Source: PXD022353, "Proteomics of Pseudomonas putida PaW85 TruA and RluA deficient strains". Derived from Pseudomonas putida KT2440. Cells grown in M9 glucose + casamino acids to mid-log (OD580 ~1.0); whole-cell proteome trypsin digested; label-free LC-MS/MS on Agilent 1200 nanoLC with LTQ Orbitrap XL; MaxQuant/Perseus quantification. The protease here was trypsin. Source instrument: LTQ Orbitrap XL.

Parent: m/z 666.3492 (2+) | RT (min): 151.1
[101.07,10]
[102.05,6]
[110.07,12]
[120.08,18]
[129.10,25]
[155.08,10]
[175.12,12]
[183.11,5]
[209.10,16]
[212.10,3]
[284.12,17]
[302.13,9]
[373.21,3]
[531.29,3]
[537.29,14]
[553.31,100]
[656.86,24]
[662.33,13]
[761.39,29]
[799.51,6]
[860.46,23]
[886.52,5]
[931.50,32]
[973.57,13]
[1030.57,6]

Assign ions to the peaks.
175.12 y1, 531.29 y5, 662.33 y6, 761.39 y7, 860.46 y8, 931.50 y9, 1030.57 y10, 302.13 b3, 155.08 b2-H2O, 284.12 b3-H2O, 102.05 imm. E

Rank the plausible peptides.
ATEVAVVMLEGGR
Estimated probability: 90%